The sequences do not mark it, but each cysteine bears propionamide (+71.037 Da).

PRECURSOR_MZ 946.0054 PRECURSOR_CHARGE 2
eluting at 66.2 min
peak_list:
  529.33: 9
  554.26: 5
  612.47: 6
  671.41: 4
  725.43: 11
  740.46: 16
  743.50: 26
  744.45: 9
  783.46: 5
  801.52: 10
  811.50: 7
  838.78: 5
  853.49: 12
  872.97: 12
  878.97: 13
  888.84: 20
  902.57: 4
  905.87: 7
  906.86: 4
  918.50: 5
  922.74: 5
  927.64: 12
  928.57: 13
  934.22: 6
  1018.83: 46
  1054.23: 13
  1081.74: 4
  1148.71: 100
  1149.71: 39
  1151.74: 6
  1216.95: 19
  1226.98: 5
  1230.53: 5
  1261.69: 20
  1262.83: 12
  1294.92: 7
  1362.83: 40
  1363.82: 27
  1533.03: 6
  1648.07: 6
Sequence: DKDGITLPVVISVYEDK
Assignment confidence: 99%
Alternative assignments: nothing close
Molecular formula: C85H139N19O29
Theoretical neutral mass: 1889.9986 Da
Precursor error: -1.2 ppm
Bond coverage: 10 of 16
Observed mass: 1889.996 Da
Residues the ladder does not order: G4-I5, P8-V10, S12-V13, Y14-D16
Annotated peaks: y4 = 554.26 | y6 = 740.46 | y7 = 853.49 | y10 = 1148.71 | y11 = 1261.69 | y12 = 1362.83 | y14 = 1533.03 | y15 = 1648.07 | y16++ = 888.84 | b5 = 529.33 | b7 = 743.50 | b11 = 1151.74 | b16++ = 872.97 | b6-H2O = 612.47 | b7-H2O = 725.43 | b7 isotope = 744.45 | y10 isotope = 1149.71 | y11 isotope = 1262.83 | y12 isotope = 1363.82

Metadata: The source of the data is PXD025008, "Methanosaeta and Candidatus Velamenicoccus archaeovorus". Sample details: run type: fraction series; organism: Methanosaeta and Candidatus Velamenicoccus archaeovorus (enrichment culture); material: cells; medium: methanogenic medium with limonene as carbon source; extract: 10 000 S pellet (10kS cells); fraction: gel slice 10. The digest was prepared with trypsin. For these measurements the instrument was LTQ Orbitrap Velos and fragmentation was done by CID. MS2 resolution: low (0.5 m/z tolerance).